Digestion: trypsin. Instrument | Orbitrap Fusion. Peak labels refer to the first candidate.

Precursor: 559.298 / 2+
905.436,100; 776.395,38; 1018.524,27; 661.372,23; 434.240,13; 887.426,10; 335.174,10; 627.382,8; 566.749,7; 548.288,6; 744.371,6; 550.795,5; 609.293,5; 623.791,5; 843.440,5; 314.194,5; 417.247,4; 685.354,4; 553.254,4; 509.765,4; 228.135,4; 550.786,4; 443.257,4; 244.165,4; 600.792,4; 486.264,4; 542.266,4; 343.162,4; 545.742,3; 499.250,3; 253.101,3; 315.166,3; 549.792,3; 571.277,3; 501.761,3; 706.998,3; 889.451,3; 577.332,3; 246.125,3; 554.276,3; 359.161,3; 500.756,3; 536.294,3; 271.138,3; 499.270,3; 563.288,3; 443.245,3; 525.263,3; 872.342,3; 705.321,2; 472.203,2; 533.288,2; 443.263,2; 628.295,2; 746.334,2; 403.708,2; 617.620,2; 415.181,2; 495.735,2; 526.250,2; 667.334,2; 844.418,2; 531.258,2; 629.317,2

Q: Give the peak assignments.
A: {"228.135": "internal LN", "271.138": "internal NVG", "335.174": "y3", "343.162": "internal DLN", "434.240": "y4", "472.203": "internal EDLN", "500.756": "y9-18^2", "509.765": "y9^2", "531.258": "y5-17", "548.288": "y5", "550.786": "prec-17^2", "661.372": "y6", "667.334": "b6-17", "776.395": "y7", "887.426": "y8-18", "905.436": "y8", "1018.524": "y9"}

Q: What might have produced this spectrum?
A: VLEDLNVGMK
Chance of being right: 99%